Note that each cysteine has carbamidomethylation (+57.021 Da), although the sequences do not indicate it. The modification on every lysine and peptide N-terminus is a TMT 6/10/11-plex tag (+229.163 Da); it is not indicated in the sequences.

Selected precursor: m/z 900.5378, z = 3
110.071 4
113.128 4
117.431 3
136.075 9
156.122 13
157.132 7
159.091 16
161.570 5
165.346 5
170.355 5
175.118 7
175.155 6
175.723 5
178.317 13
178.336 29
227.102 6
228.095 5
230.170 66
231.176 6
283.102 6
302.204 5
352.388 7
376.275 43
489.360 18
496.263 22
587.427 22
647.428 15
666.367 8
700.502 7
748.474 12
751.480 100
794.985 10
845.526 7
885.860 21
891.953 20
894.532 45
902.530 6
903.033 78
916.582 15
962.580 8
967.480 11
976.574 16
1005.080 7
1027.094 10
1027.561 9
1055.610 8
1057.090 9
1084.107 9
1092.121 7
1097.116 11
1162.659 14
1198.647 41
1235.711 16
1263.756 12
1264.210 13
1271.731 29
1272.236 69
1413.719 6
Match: KLSEKLDSTDFTGTIK
Match probability: 0.99
Alternative assignments: none
Theoretical neutral mass: 2698.5928 Da | Matched intensity: 56% | Cleavages seen: 12 of 15 | From protein: Transferrin receptor protein 1 (TFRC, P02786) | Observed mass: 2698.592 Da
Peak labels: y1 376.275, y2 489.360, y4 647.428, y5 748.474, y9 1198.647, y15++ 1057.090, b1 587.427, b2 700.502, b4 916.582, b7++ 751.480, b8++ 794.985, b9++ 845.526, b10++ 903.033, b11++ 976.574, b12++ 1027.094, b13++ 1055.610, b15++ 1162.659, b14-H2O++ 1097.116, p-H2O+++ 894.532, tag ion 230.170

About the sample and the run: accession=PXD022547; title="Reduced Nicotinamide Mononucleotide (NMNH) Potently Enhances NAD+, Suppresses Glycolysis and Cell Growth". Derived from Homo sapiens. Sample details: material: cultured cells. The protease here was trypsin. Data were collected with HCD fragmentation on Orbitrap Fusion Lumos.